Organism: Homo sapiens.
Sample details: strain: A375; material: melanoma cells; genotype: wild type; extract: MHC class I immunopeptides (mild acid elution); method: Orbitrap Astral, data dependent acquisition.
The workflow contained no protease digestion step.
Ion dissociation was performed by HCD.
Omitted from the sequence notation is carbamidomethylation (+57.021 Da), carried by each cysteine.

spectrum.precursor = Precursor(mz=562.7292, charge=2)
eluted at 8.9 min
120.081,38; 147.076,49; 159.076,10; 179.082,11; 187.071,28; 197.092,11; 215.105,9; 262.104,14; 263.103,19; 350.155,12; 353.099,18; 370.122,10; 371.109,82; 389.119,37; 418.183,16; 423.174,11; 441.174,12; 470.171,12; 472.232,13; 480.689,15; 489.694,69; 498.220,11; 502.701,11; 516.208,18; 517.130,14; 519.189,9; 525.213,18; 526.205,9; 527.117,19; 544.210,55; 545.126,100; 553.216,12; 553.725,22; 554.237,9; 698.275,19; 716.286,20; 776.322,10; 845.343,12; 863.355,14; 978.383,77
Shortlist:
- SDTHSSTFDAG (confidence 0.99)
PTMs: none; Formula: C45H65N13O21; Theoretical neutral mass: 1123.4418 Da; Mass error: +1.8 ppm; Explained intensity: 49%; Bonds covered: 5 of 10; Source protein: Glyceraldehyde-3-phosphate dehydrogenase (GAPDH, P04406); Location: 288-298; Taxon: Homo sapiens; Precursor neutral mass: 1123.444 Da
Ion assignments: F immonium 120.081, y2 147.076, DA-CO internal 159.076, DA internal 187.071, y3 262.104, FD internal 263.103, b8-H2O^2+ 423.174, b4 441.174, b9-H2O^2+ 480.689, b9^2+ 489.694, b10-H2O^2+ 516.208, b10^2+ 525.213, prec-H2O^2+ 553.725, b7-H2O 698.275, b7 716.286, b8-H2O 845.343, b8 863.355, b9 978.383